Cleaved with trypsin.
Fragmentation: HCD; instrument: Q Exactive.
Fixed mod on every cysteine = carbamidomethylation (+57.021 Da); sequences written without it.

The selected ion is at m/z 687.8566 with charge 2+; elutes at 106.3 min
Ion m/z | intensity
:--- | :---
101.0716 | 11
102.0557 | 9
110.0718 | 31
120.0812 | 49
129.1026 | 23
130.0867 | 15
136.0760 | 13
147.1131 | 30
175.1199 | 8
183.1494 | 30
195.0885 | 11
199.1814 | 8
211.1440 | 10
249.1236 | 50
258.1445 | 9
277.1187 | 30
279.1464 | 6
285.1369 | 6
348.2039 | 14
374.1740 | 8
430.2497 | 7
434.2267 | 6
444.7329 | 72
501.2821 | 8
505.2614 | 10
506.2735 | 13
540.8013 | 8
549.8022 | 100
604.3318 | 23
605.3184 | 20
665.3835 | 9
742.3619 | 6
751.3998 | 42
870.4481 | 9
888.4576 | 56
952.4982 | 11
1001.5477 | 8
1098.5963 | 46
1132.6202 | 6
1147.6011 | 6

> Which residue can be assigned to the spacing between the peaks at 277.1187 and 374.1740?
The match is proline (P): gap 97.0553, residue mass 97.0528.

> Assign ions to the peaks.
147.1131 (y(1)), 434.2267 (y(4)), 505.2614 (y(5)), 604.3318 (y(6)), 751.3998 (y(7)), 888.4576 (y(8)), 444.7329 (y(8)++), 1001.5477 (y(9)), 1098.5963 (y(10)), 549.8022 (y(10)++), 277.1187 (b(2)), 374.1740 (b(3)), 870.4481 (b(7)), 129.1026 (y(1)-H2O), 130.0867 (y(1)-NH3), 258.1445 (y(2)-H2O), 540.8013 (y(10)-H2O++), 605.3184 (y(11)-H2O++), 249.1236 (a(2)), 183.1494 (PI-CO internal), 211.1440 (PI internal), 285.1369 (HF internal), 348.2039 (PIH internal), 102.0557 (immonium E), 110.0718 (immonium H), 120.0812 (immonium F)

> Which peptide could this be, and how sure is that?
FEPIHFVASAEK (very high)

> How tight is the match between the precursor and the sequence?
Against the calculated m/z of 687.8563, the error is +0.5 ppm.